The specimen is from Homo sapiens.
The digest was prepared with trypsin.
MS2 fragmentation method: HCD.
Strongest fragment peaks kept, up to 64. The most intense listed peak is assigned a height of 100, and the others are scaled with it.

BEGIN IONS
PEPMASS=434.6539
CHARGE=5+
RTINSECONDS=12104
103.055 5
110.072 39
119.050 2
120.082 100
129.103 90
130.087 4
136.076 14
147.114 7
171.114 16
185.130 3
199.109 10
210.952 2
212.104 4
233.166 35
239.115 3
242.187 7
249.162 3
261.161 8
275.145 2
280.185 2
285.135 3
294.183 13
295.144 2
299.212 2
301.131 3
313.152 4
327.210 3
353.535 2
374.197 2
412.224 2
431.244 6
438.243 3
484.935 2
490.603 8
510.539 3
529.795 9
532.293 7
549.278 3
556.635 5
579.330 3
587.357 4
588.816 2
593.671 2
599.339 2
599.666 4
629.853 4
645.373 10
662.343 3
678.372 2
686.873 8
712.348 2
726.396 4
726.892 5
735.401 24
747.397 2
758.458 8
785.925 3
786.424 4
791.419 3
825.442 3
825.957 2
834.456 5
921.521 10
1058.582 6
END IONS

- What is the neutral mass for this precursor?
  Multiplying (m/z − 1.00728) by 5 gives a neutral mass of 2168.233 Da.

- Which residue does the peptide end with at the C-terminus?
  That is lysine (K).

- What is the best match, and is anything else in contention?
  LFLKPTPNTVHYILTHFK, near certain, 99%

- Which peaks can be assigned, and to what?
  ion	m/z
imm F	120.082
y1-H2O	129.103
imm H	110.072
a2	233.166
y12(2+)	735.401
int(PT-CO)	171.114
imm Y	136.076
y2	294.183
int(PT)	199.109
y5	645.373
y7	921.521
y8(2+)	529.795
y12(3+)	490.603
b2	261.161
y6	758.458
y11(2+)	686.873
y4	532.293
y1	147.114
int(LK)	242.187
y8	1058.582
y3	431.244
y14(2+)	834.456
y12-NH3(2+)	726.892
y14(3+)	556.635
y1-NH3	130.087
y10(2+)	629.853
int(TPN)	313.152
y12-H2O(2+)	726.396
int(PN)	212.104
y13(2+)+i	786.424
int(HF)	285.135
int(PNTVH)	549.278
y13(2+)	785.925
int(HY)	301.131
int(TH)	239.115
y14-H2O(2+)	825.442
y9(2+)	579.330
y15(3+)	599.339
int(PNTVHY)	712.348
y8(3+)	353.535
int(PNTV)	412.224

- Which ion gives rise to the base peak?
  For m/z 120.082, the assignment is imm F: the immonium ion of phenylalanine.

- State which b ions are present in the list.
  b2.